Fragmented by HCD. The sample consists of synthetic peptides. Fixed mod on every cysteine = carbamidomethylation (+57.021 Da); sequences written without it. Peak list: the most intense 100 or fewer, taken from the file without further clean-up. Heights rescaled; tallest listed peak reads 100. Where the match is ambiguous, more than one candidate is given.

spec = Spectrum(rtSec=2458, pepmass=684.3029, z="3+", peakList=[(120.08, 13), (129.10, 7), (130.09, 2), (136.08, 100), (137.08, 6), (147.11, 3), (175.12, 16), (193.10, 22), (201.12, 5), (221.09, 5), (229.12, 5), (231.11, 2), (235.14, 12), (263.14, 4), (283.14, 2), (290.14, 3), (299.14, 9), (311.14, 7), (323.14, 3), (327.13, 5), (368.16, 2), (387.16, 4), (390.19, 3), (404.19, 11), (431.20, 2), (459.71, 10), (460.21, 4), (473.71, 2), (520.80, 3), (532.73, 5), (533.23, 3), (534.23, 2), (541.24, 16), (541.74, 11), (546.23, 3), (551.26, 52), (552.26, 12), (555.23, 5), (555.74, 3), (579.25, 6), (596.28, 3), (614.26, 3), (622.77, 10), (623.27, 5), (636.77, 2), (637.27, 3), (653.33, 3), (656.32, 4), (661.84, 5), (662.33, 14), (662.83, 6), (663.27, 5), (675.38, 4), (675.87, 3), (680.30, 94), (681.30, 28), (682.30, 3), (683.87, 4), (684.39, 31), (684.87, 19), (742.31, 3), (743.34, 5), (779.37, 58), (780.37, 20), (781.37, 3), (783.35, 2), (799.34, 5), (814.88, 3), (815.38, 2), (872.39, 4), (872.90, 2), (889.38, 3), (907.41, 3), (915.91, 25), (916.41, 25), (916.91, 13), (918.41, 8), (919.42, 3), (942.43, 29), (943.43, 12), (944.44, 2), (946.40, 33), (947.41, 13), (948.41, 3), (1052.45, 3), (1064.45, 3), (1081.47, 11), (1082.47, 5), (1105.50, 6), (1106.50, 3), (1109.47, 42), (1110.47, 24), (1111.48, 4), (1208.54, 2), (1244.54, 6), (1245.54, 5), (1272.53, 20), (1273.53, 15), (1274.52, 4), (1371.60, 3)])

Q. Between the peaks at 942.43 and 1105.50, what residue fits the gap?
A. gap=163.07; residue=tyrosine (Y); residue mass=163.06

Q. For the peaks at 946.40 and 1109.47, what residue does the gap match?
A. For a gap of 163.07, the match is tyrosine (Y), with residue mass 163.06.

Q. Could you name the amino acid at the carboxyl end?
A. Arginine, written R.

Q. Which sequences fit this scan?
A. GYSDRYGFYYVEFNDR
Probability correct: 99%
Other contenders: none

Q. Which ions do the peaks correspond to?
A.
175.12 y1
290.14 y2
404.19 y3
551.26 y4
680.30 y5
779.37 y6
390.19 y6++
942.43 y7
1105.50 y8
814.88 y12++
872.39 y13++
915.91 y14++
221.09 b2
579.25 b5
742.31 b6
799.34 b7
946.40 b8
473.71 b8++
1109.47 b9
555.23 b9++
1272.53 b10
636.77 b10++
1371.60 b11
387.16 y3-NH3
663.27 y5-NH3
546.23 b9-H2O++
193.10 a2
918.41 a8
1081.47 a9
1244.54 a10
201.12 VE-CO internal
229.12 VE internal
235.14 YV-CO internal
263.14 YV internal
283.14 FY-CO internal
299.14 YY-CO internal
311.14 FY internal
327.13 YY internal
368.16 YGF internal
120.08 imm. F
136.08 imm. Y
137.08 imm. Y isotope
552.26 y4 isotope
555.74 b9++ isotope
637.27 b10++ isotope
681.30 y5 isotope
682.30 y5 2nd isotope
780.37 y6 isotope
781.37 y6 2nd isotope
815.38 y12++ isotope
916.41 y14++ isotope
916.91 y14++ 2nd isotope
943.43 y7 isotope
944.44 y7 2nd isotope
947.41 b8 isotope
948.41 b8 2nd isotope
1082.47 a9 isotope
1106.50 y8 isotope
1110.47 b9 isotope
1111.48 b9 2nd isotope
1245.54 a10 isotope
1273.53 b10 isotope

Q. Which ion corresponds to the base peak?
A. The peak at m/z 136.08 is the ion imm. Y, which here means the immonium ion of tyrosine.

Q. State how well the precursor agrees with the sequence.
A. Since the calculated m/z is 684.3025, the error works out to +0.6 ppm.

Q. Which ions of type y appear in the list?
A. y1, y2, y3, y4, y5, y6, y7, y8, y12, y13 and y14.

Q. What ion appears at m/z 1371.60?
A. For m/z 1371.60, the assignment is b11: the first 11 residues (GYSDRYGFYYV), charge 1+.